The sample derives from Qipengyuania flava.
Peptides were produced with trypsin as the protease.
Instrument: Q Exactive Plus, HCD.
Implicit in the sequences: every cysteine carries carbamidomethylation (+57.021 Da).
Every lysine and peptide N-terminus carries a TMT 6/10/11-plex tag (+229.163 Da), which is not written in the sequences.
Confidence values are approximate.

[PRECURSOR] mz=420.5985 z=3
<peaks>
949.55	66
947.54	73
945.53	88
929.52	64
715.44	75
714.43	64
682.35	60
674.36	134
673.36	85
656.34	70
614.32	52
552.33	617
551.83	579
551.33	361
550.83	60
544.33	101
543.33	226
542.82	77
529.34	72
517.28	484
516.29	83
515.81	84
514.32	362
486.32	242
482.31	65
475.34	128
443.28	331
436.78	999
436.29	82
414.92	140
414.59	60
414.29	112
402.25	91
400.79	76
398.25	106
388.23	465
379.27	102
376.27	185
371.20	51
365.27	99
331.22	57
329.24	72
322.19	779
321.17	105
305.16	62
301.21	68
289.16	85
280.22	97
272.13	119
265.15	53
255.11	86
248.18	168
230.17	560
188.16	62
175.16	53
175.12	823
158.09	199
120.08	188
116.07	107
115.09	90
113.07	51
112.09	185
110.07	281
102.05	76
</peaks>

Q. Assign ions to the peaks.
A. 175.12 y(1) | 289.16 y(2) | 388.23 y(3) | 673.36 y(6) | 379.27 b(3)^2+ | 436.78 b(4)^2+ | 486.32 b(5)^2+ | 158.09 y(1)-NH3 | 272.13 y(2)-NH3 | 371.20 y(3)-NH3 | 414.59 prec-H2O^3+ | 414.92 prec-NH3^3+ | 112.09 immonium R-NH3 | 230.17 tag ion

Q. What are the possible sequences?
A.
#1 KGLDVNR - confident
Probably co-isolated: VNAAGTNLNR (3+, m/z 420.24): 402.25 y(3) | 443.28 b(2) | 514.32 b(3) | 516.29 y(4) | 674.36 y(6)